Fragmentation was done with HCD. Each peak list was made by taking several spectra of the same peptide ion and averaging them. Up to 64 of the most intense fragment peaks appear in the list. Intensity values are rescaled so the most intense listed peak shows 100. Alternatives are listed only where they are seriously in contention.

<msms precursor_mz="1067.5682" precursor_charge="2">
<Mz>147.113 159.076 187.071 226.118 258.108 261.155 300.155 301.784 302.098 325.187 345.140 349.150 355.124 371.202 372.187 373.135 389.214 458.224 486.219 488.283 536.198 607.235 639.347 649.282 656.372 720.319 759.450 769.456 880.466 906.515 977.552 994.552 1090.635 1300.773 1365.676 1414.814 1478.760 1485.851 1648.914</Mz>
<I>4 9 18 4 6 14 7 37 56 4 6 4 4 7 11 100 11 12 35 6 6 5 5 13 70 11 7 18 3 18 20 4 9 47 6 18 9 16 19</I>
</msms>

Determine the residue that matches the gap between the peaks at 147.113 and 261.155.
Gap: 114.042 | Match: asparagine (N) | Residue mass: 114.043

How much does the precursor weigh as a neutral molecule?
That works out to 2133.122 Da: (m/z − 1.00728) × 2.

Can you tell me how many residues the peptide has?
20 residues in total.

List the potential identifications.
DADAIYANPLLAHLPAVQNK
Match probability: 99%

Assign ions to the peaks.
{"147.113": "y1", "261.155": "y2", "389.214": "y3", "488.283": "y4", "656.372": "y6", "769.456": "y7", "906.515": "y8", "977.552": "y9", "1090.635": "y10", "1300.773": "y12", "1414.814": "y13", "1485.851": "y14", "1648.914": "y15", "187.071": "b2", "302.098": "b3", "373.135": "b4", "486.219": "b5", "649.282": "b6", "720.319": "b7", "1365.676": "b13", "1478.760": "b14", "371.202": "y3-H2O", "372.187": "y3-NH3", "639.347": "y6-NH3", "355.124": "b4-H2O", "159.076": "a2", "345.140": "a4", "458.224": "a5", "258.108": "internal ADA", "300.155": "internal DAI", "325.187": "internal NPL", "349.150": "internal YAN"}